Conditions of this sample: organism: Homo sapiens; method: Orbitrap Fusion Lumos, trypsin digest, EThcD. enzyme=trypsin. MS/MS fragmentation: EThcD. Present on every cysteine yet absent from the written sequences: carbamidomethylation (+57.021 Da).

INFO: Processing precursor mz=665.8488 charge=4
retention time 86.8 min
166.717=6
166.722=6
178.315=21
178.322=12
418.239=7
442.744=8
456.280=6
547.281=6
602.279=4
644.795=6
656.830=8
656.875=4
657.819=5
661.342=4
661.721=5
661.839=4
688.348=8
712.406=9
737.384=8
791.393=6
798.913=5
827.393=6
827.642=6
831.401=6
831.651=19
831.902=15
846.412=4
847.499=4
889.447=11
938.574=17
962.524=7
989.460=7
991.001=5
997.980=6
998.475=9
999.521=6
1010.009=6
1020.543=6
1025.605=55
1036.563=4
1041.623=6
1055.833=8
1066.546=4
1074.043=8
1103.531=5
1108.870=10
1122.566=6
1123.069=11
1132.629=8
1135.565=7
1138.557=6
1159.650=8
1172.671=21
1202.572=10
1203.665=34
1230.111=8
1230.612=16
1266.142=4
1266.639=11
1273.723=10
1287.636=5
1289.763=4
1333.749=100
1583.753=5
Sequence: KGNTEIATAYLNHLYSPAGQEIAAK
Posterior probability: 90%
Modified residues: none
Calculated monoisotopic mass: 2659.3606 Da
Precursor mass error: +2.1 ppm
Matched intensity: 17%
Bonds covered: 12 of 24
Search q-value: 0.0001
Residues whose order the peaks leave open: N3-T4, I6-Y10, L11-S16, P17-G19
Assignments: {"442.74": "y9^2", "1266.64": "y24^2", "1122.57": "z21^2", "1230.11": "z23^2", "791.39": "b22^3", "418.24": "c4", "547.28": "c5", "1066.55": "c10", "1010.01": "c19^2", "1074.04": "c20^2", "1138.56": "c21^2", "1230.61": "c23^2", "1266.14": "c24^2", "661.34": "precursor-H2O^4", "1123.07": "z21^2 iso1"}